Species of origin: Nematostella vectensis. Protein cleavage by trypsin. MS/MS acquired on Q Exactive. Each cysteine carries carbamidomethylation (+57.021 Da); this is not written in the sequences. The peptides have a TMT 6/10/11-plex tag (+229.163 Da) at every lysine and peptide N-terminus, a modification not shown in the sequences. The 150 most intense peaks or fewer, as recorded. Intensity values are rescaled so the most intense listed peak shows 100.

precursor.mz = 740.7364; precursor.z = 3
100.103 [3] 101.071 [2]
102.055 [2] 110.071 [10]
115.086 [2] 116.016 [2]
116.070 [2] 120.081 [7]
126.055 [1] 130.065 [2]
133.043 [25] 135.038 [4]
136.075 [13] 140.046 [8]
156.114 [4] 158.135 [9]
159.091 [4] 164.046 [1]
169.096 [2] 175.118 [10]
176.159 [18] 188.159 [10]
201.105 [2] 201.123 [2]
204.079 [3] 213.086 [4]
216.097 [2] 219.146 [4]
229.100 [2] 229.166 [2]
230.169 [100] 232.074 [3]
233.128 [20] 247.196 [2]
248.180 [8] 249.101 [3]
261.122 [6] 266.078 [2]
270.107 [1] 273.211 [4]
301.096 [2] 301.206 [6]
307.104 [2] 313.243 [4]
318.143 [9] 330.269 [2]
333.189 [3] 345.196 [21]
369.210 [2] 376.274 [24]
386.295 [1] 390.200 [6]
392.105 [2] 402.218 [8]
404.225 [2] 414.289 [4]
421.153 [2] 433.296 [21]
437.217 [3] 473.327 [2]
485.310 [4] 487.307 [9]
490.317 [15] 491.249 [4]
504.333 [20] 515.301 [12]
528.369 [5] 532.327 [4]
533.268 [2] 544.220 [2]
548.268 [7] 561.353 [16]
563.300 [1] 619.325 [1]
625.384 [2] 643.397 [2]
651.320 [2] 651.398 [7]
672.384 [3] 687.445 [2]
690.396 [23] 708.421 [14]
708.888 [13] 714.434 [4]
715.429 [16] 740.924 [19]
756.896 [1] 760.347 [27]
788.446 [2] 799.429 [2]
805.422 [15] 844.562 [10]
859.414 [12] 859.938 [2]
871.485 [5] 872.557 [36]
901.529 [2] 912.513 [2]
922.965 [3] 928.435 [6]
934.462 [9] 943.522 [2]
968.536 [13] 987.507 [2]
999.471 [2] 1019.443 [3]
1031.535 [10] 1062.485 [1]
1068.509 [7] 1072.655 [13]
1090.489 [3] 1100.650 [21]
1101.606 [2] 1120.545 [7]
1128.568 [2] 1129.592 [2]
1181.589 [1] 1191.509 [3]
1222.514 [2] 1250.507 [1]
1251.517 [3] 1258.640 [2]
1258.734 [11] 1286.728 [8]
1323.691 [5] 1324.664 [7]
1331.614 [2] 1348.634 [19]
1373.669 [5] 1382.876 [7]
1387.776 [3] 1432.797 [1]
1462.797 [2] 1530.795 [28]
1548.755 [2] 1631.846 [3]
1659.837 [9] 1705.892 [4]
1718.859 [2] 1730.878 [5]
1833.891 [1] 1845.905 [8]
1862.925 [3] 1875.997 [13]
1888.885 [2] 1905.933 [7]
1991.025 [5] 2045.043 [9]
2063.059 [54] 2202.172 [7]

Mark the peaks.
y1 = 376.274; y2 = 490.317; y3 = 561.353; y4 = 690.396; y5 = 805.422; y6 = 934.462; y7 = 1120.545; y9 = 1348.634; y10 = 1705.892; y12 = 1875.997; b1 = 345.196; b2 = 402.218; b3 = 515.301; b4 = 872.557; b5^2+ = 485.310; b6 = 1100.650; b7 = 1286.728; b9 = 1530.795; b10 = 1659.837; b11 = 1730.878; b12^2+ = 922.965; y4-H2O = 672.384; y9-NH3 = 1331.614; b9-H2O^2+ = 756.896; a3 = 487.307; a4 = 844.562; a6 = 1072.655; a7 = 1258.734; a10 = 1631.846; internal GIK = 528.369; internal PMWE = 544.220; imm(E) = 102.055; imm(W) = 159.091; cleaved tag = 230.169

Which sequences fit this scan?
DGIKPMWEDEANK - 0.99